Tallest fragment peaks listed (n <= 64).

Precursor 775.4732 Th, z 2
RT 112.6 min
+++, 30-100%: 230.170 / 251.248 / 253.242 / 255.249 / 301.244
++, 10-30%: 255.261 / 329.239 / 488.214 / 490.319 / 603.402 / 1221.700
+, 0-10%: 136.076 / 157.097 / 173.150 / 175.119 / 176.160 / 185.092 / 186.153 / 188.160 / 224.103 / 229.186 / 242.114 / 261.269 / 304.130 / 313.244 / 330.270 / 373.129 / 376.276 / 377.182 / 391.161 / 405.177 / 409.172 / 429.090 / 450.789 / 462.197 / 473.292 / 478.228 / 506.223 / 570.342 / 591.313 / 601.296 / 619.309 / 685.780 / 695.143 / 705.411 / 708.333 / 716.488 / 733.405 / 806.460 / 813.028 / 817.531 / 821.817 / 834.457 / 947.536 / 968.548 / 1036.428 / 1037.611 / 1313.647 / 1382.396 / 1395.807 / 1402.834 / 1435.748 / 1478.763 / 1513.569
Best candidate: (tmt)-VPSGYTIINK(tmt) 0.99
Modified residues: a TMT 6/10/11-plex tag on the N-terminus and a TMT 6/10/11-plex tag on K10 | Chemical formula: C66[13C]8H122N14[15N]2O19 | Monoisotopic mass: 1548.9281 Da | Species: Cyprinodon variegatus | Precursor neutral mass: 1548.932 Da
Interpreted peaks: imm Y at 136.08 | internal-PSG-H2O at 224.10 | tag ion at 230.17 | internal-PSG at 242.11 | a1 at 301.24 | b1 at 329.24 | y1 at 376.28 | internal-PSGY at 405.18 | internal-SGYT at 409.17 | y2-NH3 at 473.29 | y2 at 490.32 | internal-PSGYT at 506.22 | b4 at 570.34 | y3 at 603.40 | internal-PSGYTI at 619.31 | a5 at 705.41 | y4 at 716.49 | b5 at 733.41 | a6 at 806.46 | y5 at 817.53 | b6 at 834.46 | b7 at 947.54 | y7 at 1037.61 | y9 at 1221.70

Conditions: Source species: Cyprinodon variegatus. Recorded for this sample: run type: fraction series; material: liver; sex: male; TMT mix: 5 ethinyl estradiol 100 ng/L pools and 5 solvent control (DMSO) pools; time: 7 days exposure. The peptides result from digestion with trypsin. MS instrument: LTQ Orbitrap Elite.